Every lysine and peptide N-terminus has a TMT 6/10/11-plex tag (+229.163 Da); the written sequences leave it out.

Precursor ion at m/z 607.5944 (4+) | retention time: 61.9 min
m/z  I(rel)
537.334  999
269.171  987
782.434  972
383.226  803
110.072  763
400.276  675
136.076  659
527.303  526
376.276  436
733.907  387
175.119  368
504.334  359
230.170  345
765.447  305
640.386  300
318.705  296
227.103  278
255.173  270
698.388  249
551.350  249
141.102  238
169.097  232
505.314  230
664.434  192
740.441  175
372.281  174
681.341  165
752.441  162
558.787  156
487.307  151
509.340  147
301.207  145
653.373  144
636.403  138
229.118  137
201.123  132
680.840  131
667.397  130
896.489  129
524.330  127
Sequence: GIHVEVPAAEADRLGPLQVAR
Probability correct: 99%
Other contenders: nothing close
Mods: only the fixed ones
Calculated mass: 2426.3597 Da
Precursor error: -4.6 ppm
From protein: Electron transfer flavoprotein subunit beta (ETFB, A0A9L0R4M4)
Position in protein: 128-148
Organism: Equus caballus
Measured neutral mass: 2426.348 Da
What each peak is: 537.334 is b3, 269.171 is b3(2+), 782.434 is y15(2+), 383.226 is b5(2+), 110.072 is H immonium, 400.276 is b2, 733.907 is y14(2+), 175.119 is y1, 230.170 is tag ion, 765.447 is b5, 318.705 is b4(2+), 698.388 is y13(2+), 141.102 is internal PA-CO, 169.097 is internal PA, 505.314 is y9(2+), 740.441 is y7, 372.281 is a2, 509.340 is a3, 636.403 is b4, 229.118 is internal VE, 201.123 is internal VE-CO, 896.489 is y17(2+)

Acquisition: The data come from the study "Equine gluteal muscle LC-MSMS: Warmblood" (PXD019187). The sample under study is from Equus caballus. Experimental condition: strain: Warmblood; material: gluteus medius muscle; mixed groups: myofibrillar myopathy and control horses in one TMT10 set; extract: RIPA buffer protein extract, tryptic peptides. Proteolysis was carried out with trypsin. Instrument | Q Exactive HF.